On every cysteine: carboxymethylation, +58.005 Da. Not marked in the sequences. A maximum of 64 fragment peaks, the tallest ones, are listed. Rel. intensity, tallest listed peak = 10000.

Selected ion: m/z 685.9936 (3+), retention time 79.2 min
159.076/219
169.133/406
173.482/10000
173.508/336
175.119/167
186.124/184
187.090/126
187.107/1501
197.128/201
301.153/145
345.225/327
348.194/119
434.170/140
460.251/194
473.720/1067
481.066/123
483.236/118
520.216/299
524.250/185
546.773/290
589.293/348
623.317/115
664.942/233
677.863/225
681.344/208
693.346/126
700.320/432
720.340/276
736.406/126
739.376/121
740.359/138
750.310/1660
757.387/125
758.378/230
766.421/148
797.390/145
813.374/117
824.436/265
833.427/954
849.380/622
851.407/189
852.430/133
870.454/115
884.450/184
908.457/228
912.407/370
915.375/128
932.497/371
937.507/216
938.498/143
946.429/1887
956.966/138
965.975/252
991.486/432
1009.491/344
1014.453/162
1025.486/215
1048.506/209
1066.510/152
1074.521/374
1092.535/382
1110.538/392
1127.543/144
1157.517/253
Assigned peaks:
- a(2), 159.076
- y(1), 175.119
- y(3), 345.225
- y(4), 460.251
- y(8)++, 473.720
- y(9)++, 524.250
- b(11)-H2O++, 546.773
- y(5), 589.293
- b(6), 623.317
- b(7), 736.406
- y(6), 750.310
- b(8)-H2O, 833.427
- y(7), 849.380
- b(9), 908.457
- y(8), 946.429
- b(10)-H2O, 991.486
- b(10), 1009.491
- b(11)-H2O, 1092.535
- b(11), 1110.538
Proposed peptide: N[Deamidated]ALVSHLDGTTPVCEDIGR
Confidence in the match: highly likely
Other contenders: n/a
PTMs: deamidation on N1
Formula: C85H138N24O33S
Monoisotopic mass: 2054.9579 Da
Precursor error: +0.5 ppm
Source protein: Cytochrome b-c1 complex subunit 1, mitochondrial (UQCRC1, A0A4X1T0P2)
Observed mass: 2054.959 Da

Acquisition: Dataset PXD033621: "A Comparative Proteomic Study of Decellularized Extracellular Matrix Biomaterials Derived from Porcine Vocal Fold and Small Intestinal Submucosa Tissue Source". organism=Sus scrofa. The sample: material: vocal fold; treatment: decellularized. Enzyme used for proteolysis: trypsin. Acquisition instrument: Orbitrap Fusion.